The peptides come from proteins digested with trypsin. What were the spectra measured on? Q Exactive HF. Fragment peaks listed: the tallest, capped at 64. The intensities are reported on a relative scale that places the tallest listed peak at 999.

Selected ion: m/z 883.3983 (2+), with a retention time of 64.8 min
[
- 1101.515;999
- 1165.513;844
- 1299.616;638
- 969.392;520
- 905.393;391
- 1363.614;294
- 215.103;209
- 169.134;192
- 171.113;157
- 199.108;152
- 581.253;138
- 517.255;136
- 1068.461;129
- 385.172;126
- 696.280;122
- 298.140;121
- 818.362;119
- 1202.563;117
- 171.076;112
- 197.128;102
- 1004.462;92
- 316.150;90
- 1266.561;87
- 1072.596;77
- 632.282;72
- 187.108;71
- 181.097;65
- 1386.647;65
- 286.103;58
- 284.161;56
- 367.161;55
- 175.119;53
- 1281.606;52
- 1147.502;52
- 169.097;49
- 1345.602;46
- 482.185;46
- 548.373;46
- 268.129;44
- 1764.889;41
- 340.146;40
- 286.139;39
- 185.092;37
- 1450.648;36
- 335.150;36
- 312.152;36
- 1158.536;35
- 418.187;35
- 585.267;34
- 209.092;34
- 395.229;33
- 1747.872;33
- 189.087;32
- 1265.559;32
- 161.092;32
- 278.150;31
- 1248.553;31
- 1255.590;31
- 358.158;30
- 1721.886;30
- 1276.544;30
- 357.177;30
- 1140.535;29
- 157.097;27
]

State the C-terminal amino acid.
Arginine, i.e. R.

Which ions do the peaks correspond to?
int. SP-CO 157.097; int. TS-CO 161.092; int. PV-CO 169.134; int. TS-H2O 171.076; int. PT-CO 171.113; y1 175.119; int. PT-H2O 181.097; int. SP 185.092; a2 187.108; int. TS 189.087; int. PV 197.128; int. PT 199.108; b2 215.103; int. TSP-H2O 268.129; int. PVS 284.161; int. TSP 286.139; b3-H2O 298.140; b3 316.150; y2 335.150; b4-H2O 385.172; int. PTPV 395.229; y3-CH4SO 418.187; y3 482.185; y4-CH4SO 517.255; y4 581.253; int. PVSWD 585.267; y5-CH4SO 632.282; y5 696.280; y6-CH4SO 818.362; y7-CH4SO 905.393; y7 969.392; y8-CH4SO 1004.462; y8 1068.461; y9-CH4SO 1101.515; y9-H2O 1147.502; y9 1165.513; y10-CH4SO 1202.563; y10-H2O 1248.553; y10 1266.561; y11-CH4SO 1299.616; y11-H2O 1345.602; y11 1363.614; y12-CH4SO 1386.647; y12 1450.648

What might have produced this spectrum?
VDTSPTPVSWDVM(+15.99)C(+57.02)R
Assignment confidence: firm

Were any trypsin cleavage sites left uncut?
It has none.

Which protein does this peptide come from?
NADH dehydrogenase [ubiquinone] 1 beta subcomplex subunit 8, mitochondrial (Ndufb8, B2RYS8), residues 117 to 131; it is shared, with other genes numbering 1.

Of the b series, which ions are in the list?
b2 and b3.